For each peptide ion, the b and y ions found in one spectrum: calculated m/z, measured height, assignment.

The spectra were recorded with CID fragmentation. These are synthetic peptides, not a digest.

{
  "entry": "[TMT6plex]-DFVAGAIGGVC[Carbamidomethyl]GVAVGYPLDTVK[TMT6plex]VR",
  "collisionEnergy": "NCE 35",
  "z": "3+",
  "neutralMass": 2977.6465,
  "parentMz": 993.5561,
  "ions": [[345.20, 8, "b1"], [416.28, 34, "y5^2+"], [473.80, 13, "y6^2+"], [492.27, 8, "b2"], [530.34, 8, "y7^2+"], [578.87, 29, "y8^2+"], [591.33, 18, "b3"], [631.45, 5, "y3"], [660.40, 16, "y9^2+"], [662.37, 18, "b4"], [688.91, 24, "y10^2+"], [719.39, 18, "b5"], [730.51, 5, "y4"], [738.44, 13, "y11^2+"], [773.96, 21, "y12^2+"], [790.43, 47, "b6"], [823.50, 11, "y13^2+"], [831.56, 24, "y5"], [852.01, 16, "y14^2+"], [903.51, 53, "b7"], [932.02, 16, "y15^2+"], [946.59, 13, "y6"], [960.54, 100, "b8"], [981.56, 26, "y16^2+"], [1010.07, 13, "y17^2+"], [1017.56, 26, "b9"], [1038.58, 29, "y18^2+"], [1059.67, 11, "y7"], [1095.12, 24, "y19^2+"], [1116.63, 53, "b10"], [1130.64, 11, "y20^2+"], [1156.73, 87, "y8"], [1159.15, 18, "y21^2+"], [1194.67, 26, "y22^2+"], [1244.20, 5, "y23^2+"], [1276.66, 8, "b11"], [1317.74, 24, "y24^2+"], [1319.79, 18, "y9"], [1333.68, 16, "b12"], [1353.24, 8, "b23^2+"], [1376.81, 89, "y10"], [1402.77, 26, "b24^2+"], [1432.75, 11, "b13"], [1475.88, 29, "y11"], [1503.78, 8, "b14"], [1546.92, 32, "y12"], [1602.85, 11, "b15"], [1645.98, 3, "y13"], [1659.87, 5, "b16"], [1703.01, 8, "y14"], [1822.94, 13, "b17"], [1863.04, 8, "y15"]]
}

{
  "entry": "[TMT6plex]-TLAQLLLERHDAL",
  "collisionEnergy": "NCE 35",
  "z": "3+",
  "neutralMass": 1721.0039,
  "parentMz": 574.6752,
  "ions": [[203.14, 2, "y2"], [306.17, 9, "y5^2+"], [370.69, 4, "y6^2+"], [427.23, 16, "y7^2+"], [444.30, 13, "b2"], [455.22, 7, "y4"], [483.77, 20, "y8^2+"], [515.34, 27, "b3"], [540.31, 9, "y9^2+"], [611.33, 16, "y5"], [634.40, 22, "b9^2+"], [643.40, 100, "b4"], [702.93, 53, "b10^2+"], [740.37, 47, "y6"], [756.48, 78, "b5"], [760.44, 53, "b11^2+"], [795.96, 22, "b12^2+"], [853.45, 69, "y7"], [869.57, 22, "b6"], [966.54, 22, "y8"], [1079.62, 4, "y9"], [1111.69, 4, "b8"]]
}

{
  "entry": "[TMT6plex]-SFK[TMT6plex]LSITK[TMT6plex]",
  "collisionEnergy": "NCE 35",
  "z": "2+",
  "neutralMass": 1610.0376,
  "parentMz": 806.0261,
  "ions": [[317.20, 8, "b1"], [376.28, 56, "y1"], [464.27, 38, "b2"], [467.81, 4, "b4^2+"], [477.32, 70, "y2"], [511.33, 18, "b5^2+"], [567.87, 12, "b6^2+"], [574.39, 16, "y6^2+"], [590.41, 30, "y3"], [618.39, 26, "b7^2+"], [647.93, 72, "y7^2+"], [677.44, 98, "y4"], [790.52, 100, "y5"], [821.53, 70, "b3"], [934.61, 56, "b4"], [1021.64, 52, "b5"], [1134.73, 48, "b6"], [1147.78, 28, "y6"], [1235.78, 36, "b7"], [1294.85, 22, "y7"]]
}

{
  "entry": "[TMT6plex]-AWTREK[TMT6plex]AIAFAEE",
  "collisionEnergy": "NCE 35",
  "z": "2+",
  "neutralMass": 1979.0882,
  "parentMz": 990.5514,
  "ions": [[301.21, 1, "b1"], [487.29, 2, "b2"], [588.33, 2, "b3"], [615.87, 9, "b6^2+"], [651.39, 18, "b7^2+"], [679.33, 1, "y6"], [707.93, 28, "b8^2+"], [743.45, 50, "b9^2+"], [744.44, 5, "b4"], [747.41, 1, "y11^2+"], [816.98, 62, "b10^2+"], [840.45, 3, "y12^2+"], [852.50, 56, "b11^2+"], [873.48, 7, "b5"], [917.02, 100, "b12^2+"], [1107.62, 7, "y8"], [1230.74, 3, "b6"], [1236.67, 3, "y9"], [1301.77, 3, "b7"], [1392.77, 1, "y10"], [1414.86, 3, "b8"], [1485.89, 3, "b9"], [1493.82, 2, "y11"], [1679.90, 2, "y12"]]
}

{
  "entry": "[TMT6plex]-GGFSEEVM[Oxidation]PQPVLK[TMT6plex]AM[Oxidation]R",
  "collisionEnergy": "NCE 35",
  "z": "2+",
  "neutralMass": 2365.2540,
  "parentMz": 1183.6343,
  "ions": [[707.36, 33, "b5"], [836.40, 67, "b6"], [863.53, 17, "y5"], [935.47, 67, "b7"], [1059.65, 50, "y7"], [1082.50, 100, "b8"], [1096.58, 17, "b16^2+"], [1284.77, 100, "y9"], [1307.61, 33, "b10"], [1431.80, 33, "y10"], [1503.74, 33, "b12"], [1530.87, 33, "y11"], [1659.91, 33, "y12"]]
}

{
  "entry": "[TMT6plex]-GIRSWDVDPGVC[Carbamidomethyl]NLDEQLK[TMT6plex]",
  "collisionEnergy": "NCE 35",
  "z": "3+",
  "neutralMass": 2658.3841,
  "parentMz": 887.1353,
  "ions": [[376.28, 5, "y1"], [472.76, 25, "b6^2+"], [489.36, 4, "y2"], [522.30, 3, "b7^2+"], [579.81, 100, "b8^2+"], [617.42, 4, "y3"], [624.83, 1, "y8^2+"], [656.85, 4, "b10^2+"], [706.38, 3, "b11^2+"], [746.46, 12, "y4"], [751.40, 14, "y11^2+"], [786.40, 3, "b12^2+"], [829.49, 1, "b5"], [843.42, 6, "b13^2+"], [861.49, 10, "y5"], [899.96, 3, "b14^2+"], [944.52, 4, "b6"], [957.47, 15, "b15^2+"], [974.57, 3, "y6"], [1021.99, 4, "b16^2+"], [1043.58, 2, "b7"], [1086.02, 4, "b17^2+"], [1088.61, 3, "y7"], [1142.57, 5, "b18^2+"], [1158.61, 23, "b8"], [1248.65, 4, "y8"], [1411.75, 2, "b11"], [1501.79, 35, "y11"], [1715.88, 1, "y13"]]
}

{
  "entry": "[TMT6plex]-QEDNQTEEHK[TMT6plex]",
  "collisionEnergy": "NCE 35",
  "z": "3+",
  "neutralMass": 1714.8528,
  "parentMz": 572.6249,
  "ions": [[257.17, 33, "y2^2+"], [321.69, 13, "y3^2+"], [358.23, 20, "b1"], [376.28, 68, "y1"], [386.21, 8, "y4^2+"], [436.74, 32, "y5^2+"], [487.27, 13, "b2"], [500.77, 5, "y6^2+"], [513.33, 70, "y2"], [557.79, 100, "y7^2+"], [602.30, 46, "b3"], [615.30, 7, "y8^2+"], [642.38, 32, "y3"], [670.80, 24, "b9^2+"], [679.82, 37, "y9^2+"], [716.34, 18, "b4"], [771.42, 28, "y4"], [844.40, 21, "b5"], [872.47, 7, "y5"], [945.45, 3, "b6"], [1074.49, 9, "b7"], [1203.53, 20, "b8"]]
}

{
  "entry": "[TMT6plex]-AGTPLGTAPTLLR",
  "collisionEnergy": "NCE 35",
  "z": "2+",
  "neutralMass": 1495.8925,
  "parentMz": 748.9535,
  "ions": [[288.20, 1, "y2"], [301.21, 11, "b1"], [358.23, 15, "b2"], [401.29, 1, "y3"], [459.28, 41, "b3"], [599.39, 12, "y5"], [669.41, 12, "b5"], [670.42, 10, "y6"], [726.43, 61, "b6"], [771.47, 6, "y7"], [827.48, 12, "b7"], [828.49, 23, "y8"], [898.52, 34, "b8"], [941.58, 5, "y9"], [1038.63, 100, "y10"], [1096.62, 6, "b10"], [1139.68, 5, "y11"], [1196.70, 21, "y12"], [1209.70, 6, "b11"], [1322.79, 13, "b12"]]
}

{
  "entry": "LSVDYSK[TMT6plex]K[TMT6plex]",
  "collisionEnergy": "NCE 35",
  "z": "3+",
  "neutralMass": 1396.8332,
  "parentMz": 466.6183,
  "ions": [[201.12, 11, "b2"], [300.19, 1, "b3"], [367.27, 20, "y2^2+"], [376.28, 30, "y1"], [410.79, 55, "y3^2+"], [415.22, 13, "b4"], [492.32, 54, "y4^2+"], [511.79, 17, "b7^2+"], [549.83, 94, "y5^2+"], [578.28, 7, "b5"], [599.37, 100, "y6^2+"], [642.88, 26, "y7^2+"], [665.31, 2, "b6"]]
}

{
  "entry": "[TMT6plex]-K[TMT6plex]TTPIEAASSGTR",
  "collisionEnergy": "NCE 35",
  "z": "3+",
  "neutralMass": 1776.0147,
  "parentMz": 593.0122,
  "ions": [[175.12, 3, "y1"], [294.22, 8, "b1^2+"], [333.19, 3, "y3"], [344.74, 21, "b2^2+"], [395.27, 72, "b3^2+"], [420.22, 6, "y4"], [443.79, 2, "b4^2+"], [494.76, 6, "y10^2+"], [500.33, 41, "b5^2+"], [507.25, 16, "y5"], [545.28, 3, "y11^2+"], [564.86, 58, "b6^2+"], [578.29, 100, "y6"], [600.37, 36, "b7^2+"], [635.89, 43, "b8^2+"], [649.33, 40, "y7"], [679.41, 17, "b9^2+"], [688.48, 5, "b2"], [722.92, 3, "b10^2+"], [751.43, 8, "b11^2+"], [778.37, 43, "y8"], [789.52, 19, "b3"], [801.96, 17, "b12^2+"], [891.45, 6, "y9"], [988.51, 73, "y10"], [999.66, 2, "b5"], [1089.55, 5, "y11"], [1128.70, 1, "b6"], [1190.60, 4, "y12"]]
}